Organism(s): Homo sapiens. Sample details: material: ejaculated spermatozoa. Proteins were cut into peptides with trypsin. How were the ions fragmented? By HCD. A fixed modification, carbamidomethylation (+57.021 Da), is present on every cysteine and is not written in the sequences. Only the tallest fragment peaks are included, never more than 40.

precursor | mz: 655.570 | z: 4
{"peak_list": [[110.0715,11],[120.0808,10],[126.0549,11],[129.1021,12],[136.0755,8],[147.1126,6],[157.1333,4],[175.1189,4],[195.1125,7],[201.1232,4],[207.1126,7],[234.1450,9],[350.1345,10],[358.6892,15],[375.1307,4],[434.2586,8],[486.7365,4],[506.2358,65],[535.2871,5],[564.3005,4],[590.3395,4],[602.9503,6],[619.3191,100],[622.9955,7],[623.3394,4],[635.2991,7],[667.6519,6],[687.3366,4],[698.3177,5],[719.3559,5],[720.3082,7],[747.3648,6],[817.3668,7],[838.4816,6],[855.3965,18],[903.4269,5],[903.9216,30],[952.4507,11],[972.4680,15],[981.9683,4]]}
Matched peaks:
147.1126: y1+
234.1450: y2+
434.2586: y4+
972.4680: y8+
486.7365: y8++
855.3965: y14++
903.9216: y15++
602.9503: y15+++
952.4507: y16++
635.2991: y16+++
667.6519: y17+++
506.2358: b4+
619.3191: b5+
358.6892: b6++
129.1021: y1-H2O+
747.3648: b13-NH3++
195.1125: internal PP
201.1232: internal SI
350.1345: internal SFD
698.3177: internal PPMDEK
110.0715: imm H
120.0808: imm F
136.0755: imm Y
Call: RSFDIPPPPMDEKHPYYN(+0.98)SISK
Confidence: fairly high
Modifications: deamidation on N18
Intensity explained: 80%
Residues whose order the peaks leave open: R1-D4, P9-H14, P15-N18, S19-I20